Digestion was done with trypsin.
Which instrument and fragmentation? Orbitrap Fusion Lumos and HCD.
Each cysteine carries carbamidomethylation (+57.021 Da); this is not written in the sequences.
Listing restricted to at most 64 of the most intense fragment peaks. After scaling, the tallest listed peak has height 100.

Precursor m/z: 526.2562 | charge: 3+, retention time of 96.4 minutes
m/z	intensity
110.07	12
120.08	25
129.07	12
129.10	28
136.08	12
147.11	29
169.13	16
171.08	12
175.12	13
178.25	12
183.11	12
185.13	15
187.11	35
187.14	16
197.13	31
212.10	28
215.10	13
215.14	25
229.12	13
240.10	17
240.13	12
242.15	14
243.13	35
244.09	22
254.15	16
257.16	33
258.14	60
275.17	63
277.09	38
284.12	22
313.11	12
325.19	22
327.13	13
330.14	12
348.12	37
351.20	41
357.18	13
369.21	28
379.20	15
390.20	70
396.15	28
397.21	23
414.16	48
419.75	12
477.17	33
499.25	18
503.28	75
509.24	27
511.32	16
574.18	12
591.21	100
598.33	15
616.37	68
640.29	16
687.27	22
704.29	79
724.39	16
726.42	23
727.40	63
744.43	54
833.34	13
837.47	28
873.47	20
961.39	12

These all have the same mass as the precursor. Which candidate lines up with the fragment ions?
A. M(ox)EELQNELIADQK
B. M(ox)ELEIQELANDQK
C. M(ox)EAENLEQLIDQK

The answer is C. Matched b and y ions stand at 4 for A, 4 for B and 14 for C.

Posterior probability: 99%
Peak labels: 147.11 -> y1, 275.17 -> y2, 390.20 -> y3, 503.28 -> y4, 616.37 -> y5, 744.43 -> y6, 873.47 -> y7, 277.09 -> b2, 348.12 -> b3, 477.17 -> b4, 591.21 -> b5, 704.29 -> b6, 833.34 -> b7, 961.39 -> b8, 129.10 -> y1-H2O, 257.16 -> y2-H2O, 258.14 -> y2-NH3, 726.42 -> y6-H2O, 727.40 -> y6-NH3, 284.12 -> b3-CH4SO, 574.18 -> b5-NH3, 640.29 -> b6-CH4SO, 687.27 -> b6-NH3, 215.14 -> internal-LE-CO, 229.12 -> internal-ID, 242.15 -> internal-QL, 243.13 -> internal-LE, 244.09 -> internal-EN, 357.18 -> internal-ENL